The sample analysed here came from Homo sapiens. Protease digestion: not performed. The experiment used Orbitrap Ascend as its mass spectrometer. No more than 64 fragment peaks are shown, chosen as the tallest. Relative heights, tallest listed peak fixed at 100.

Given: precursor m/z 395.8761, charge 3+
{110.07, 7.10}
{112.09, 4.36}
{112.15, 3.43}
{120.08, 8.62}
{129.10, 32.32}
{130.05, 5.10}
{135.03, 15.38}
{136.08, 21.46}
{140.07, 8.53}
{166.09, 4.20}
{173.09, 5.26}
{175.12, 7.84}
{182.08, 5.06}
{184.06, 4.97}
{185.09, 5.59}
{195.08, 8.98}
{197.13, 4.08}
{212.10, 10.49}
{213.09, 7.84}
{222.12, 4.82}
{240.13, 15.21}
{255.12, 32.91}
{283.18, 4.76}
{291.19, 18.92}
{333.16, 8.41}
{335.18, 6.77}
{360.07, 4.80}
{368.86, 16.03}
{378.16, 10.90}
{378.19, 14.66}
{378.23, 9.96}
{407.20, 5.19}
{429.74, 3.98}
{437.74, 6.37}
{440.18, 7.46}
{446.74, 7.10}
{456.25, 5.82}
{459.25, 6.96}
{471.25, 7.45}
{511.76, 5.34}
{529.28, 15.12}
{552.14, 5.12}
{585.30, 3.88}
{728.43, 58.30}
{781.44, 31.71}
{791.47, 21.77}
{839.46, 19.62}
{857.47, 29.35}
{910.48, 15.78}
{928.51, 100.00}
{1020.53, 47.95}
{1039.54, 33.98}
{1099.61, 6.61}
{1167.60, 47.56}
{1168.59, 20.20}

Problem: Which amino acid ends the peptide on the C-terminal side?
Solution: F, phenylalanine.

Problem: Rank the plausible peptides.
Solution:
#1 QEAELRHRF	0.99

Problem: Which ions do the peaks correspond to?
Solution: {"y(7)": 928.51, "y(5)": 728.43, "b(8)": 1020.53, "y(8)-H2O": 1039.54, "y(6)": 857.47, "y(6)-H2O": 839.46, "y(8)²⁺": 529.28, "imm. F": 120.08, "b(4)-H2O": 440.18, "imm. H": 110.07, "y(3)": 459.25, "y(7)-NH3²⁺": 456.25, "imm. R-NH3": 112.09, "y(1)": 166.09}

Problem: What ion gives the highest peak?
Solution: The ion observed at m/z 928.51 is y(7). It represents the last 7 residues (AELRHRF), charge 1+.

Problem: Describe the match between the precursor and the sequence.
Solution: A theoretical m/z of 395.8756 puts the error at +1.2 ppm.

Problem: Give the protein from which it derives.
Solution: Filamin-A-interacting protein 1 (FILIP1, Q7Z7B0), residues 702 to 710.